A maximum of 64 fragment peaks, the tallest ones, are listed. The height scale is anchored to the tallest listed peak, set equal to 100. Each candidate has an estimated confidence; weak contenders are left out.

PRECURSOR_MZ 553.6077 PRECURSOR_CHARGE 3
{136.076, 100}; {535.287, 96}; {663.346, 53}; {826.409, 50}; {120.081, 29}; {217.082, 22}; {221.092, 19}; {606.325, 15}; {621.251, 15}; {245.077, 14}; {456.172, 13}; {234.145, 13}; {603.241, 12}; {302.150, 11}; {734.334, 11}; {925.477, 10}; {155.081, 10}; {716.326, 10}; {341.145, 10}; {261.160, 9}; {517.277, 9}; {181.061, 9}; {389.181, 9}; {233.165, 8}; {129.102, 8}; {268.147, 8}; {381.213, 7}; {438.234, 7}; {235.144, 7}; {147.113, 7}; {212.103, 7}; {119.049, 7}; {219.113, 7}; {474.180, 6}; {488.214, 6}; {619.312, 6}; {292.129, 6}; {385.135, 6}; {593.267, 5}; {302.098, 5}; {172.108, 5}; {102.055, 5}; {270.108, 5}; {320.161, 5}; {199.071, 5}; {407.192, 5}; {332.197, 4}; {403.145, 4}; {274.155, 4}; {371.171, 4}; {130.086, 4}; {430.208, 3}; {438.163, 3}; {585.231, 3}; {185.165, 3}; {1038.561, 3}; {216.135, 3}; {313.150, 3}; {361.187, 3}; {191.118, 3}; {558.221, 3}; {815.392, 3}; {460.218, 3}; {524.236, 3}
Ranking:
#1 DEGTAFLVYGAPGFSK, probability 99%
Modifications: none | Elemental formula: C77H111N17O24 | Calculated monoisotopic mass: 1657.7988 Da | Error: +1.5 ppm | Matched intensity: 85% | Bond coverage: 14 of 15 | Source protein: Cholinesterase (BCHE, P06276) | Organism: Homo sapiens | Precursor neutral mass: 1657.801 Da | Residues whose order the peaks leave open: D1-E2
Peak annotations: imm E at 102.06, imm F at 120.08, y1-H2O at 129.10, y1-NH3 at 130.09, imm Y at 136.08, y1 at 147.11, PG internal at 155.08, AF-CO internal at 191.12, y2-H2O at 216.14, a2 at 217.08, AF internal at 219.11, YG internal at 221.09, FL-CO internal at 233.17, y2 at 234.15, b2 at 245.08, FL internal at 261.16, y5^2+ at 268.15, YGA internal at 292.13, b3 at 302.10, PGF internal at 302.15, TAF internal at 320.16, AFL internal at 332.20, y3 at 381.21, b4-H2O at 385.14, YGAP internal at 389.18, b4 at 403.15, y4 at 438.23, b5-H2O at 456.17, b5 at 474.18, y5-H2O at 517.28, y5 at 535.29, b6-H2O at 603.24, y6 at 606.33, b6 at 621.25, y7 at 663.35, b7-H2O at 716.33, b7 at 734.33, b8-H2O at 815.39, y8 at 826.41, y9 at 925.48, y10 at 1038.56

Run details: This one is from Homo sapiens. Digestion was done with trypsin. Fragment ions were generated by HCD.